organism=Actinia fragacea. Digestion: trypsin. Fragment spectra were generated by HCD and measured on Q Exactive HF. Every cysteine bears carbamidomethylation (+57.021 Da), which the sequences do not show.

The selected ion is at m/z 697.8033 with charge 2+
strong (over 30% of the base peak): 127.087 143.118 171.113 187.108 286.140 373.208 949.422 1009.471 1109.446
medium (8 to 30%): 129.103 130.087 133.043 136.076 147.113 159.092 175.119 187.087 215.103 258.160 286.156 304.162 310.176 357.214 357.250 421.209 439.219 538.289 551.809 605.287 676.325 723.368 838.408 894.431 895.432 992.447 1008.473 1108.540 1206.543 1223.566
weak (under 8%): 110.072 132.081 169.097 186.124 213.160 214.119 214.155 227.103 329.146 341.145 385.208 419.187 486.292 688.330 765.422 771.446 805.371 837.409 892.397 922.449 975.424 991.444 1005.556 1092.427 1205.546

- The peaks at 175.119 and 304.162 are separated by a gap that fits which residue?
  Here the gap is 129.043, a match for glutamate (E) with its residue mass of 129.043.

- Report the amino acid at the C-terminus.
  Arginine (R)

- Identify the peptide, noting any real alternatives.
  - VWCGSEASVDER - high

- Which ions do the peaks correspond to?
  133.043 = immonium C(cam); 159.092 = immonium W; 175.119 = y(1); 258.160 = a(2); 286.156 = b(2); 304.162 = y(2); 419.187 = y(3); 605.287 = y(5); 676.325 = y(6); 805.371 = y(7); 892.397 = y(8); 949.422 = y(9); 1092.427 = y(10)-NH3; 1109.446 = y(10)

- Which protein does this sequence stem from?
  Gelsolin-like protein 1 isoform X1 (LOC116300252, A0A6P8IE70, Actinia tenebrosa), residues 321 to 332.

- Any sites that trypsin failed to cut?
  It has none.

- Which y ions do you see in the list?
  y1, y2, y3, y5, y6, y7, y8, y9 and y10.